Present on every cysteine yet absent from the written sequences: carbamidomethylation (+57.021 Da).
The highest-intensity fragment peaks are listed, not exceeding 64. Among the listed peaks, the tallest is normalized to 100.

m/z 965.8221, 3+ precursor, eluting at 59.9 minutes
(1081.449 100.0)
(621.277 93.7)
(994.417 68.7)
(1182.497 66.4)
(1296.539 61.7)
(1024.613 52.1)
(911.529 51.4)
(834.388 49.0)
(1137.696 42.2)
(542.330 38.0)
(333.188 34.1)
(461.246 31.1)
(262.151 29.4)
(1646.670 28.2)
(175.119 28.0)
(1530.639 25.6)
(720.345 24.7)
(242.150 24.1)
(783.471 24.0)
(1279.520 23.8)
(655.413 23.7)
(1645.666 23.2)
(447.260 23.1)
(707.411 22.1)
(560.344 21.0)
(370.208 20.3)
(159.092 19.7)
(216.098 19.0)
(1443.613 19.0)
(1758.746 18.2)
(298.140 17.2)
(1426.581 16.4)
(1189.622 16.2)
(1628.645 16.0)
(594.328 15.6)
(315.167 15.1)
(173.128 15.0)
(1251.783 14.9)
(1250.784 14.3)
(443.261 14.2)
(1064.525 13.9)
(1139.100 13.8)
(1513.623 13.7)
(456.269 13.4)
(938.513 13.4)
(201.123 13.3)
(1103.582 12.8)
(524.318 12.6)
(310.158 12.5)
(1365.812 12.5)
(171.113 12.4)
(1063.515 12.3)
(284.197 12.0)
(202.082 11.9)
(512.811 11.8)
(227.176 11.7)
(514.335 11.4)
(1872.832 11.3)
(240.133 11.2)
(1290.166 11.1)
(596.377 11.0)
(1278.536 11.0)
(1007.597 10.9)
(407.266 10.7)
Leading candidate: KNSIVLQQILLDSFNTSCNVCQASR
Reliability: 0.99
Mods: only the fixed ones
Elemental formula: C121H203N37O41S2
Calculated mass: 2894.4379 Da
Error: +2.3 ppm
Share of listed intensity explained: 83%
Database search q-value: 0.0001
Fragment ions: 175.119: y1, 262.151: y2, 333.188: y3, 461.246: y4, 621.277: y5, 720.345: y6, 834.388: y7, 994.417: y8, 1081.449: y9, 1182.497: y10, 1296.539: y11, 1443.613: y12, 1530.639: y13, 1645.666: y14, 1758.746: y15, 443.261: b4, 542.330: b5, 655.413: b6, 783.471: b7, 911.529: b8, 456.269: b8++, 1024.613: b9, 512.811: b9++, 1137.696: b10, 1250.784: b11, 1365.812: b12, 1278.536: y11-H2O, 1279.520: y11-NH3, 1426.581: y12-NH3, 1513.623: y13-NH3, 1628.645: y14-NH3, 524.318: b5-H2O, 447.260: b8-H2O++, 560.344: b10-H2O++, 514.335: a5, 173.128: internal-SI-CO, 201.123: internal-SI, 202.082: internal-NS, 216.098: internal-NT, 227.176: internal-IL, 242.150: internal-LQ, 315.167: internal-NSI, 370.208: internal-LQQ, 1251.783: b11 iso1, 1646.670: y14 iso1

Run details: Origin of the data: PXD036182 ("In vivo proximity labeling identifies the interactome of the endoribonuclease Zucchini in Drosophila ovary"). The sample is from Drosophila melanogaster. Conditions of this sample: material: ovary; genotype: transgenic Zucchini-TurboID; treatment: bait: Zucchini-TurboID; extract: streptavidin-enriched biotinylated peptides. The proteins had been digested by trypsin. Instrument: Orbitrap Eclipse (fragmentation by HCD).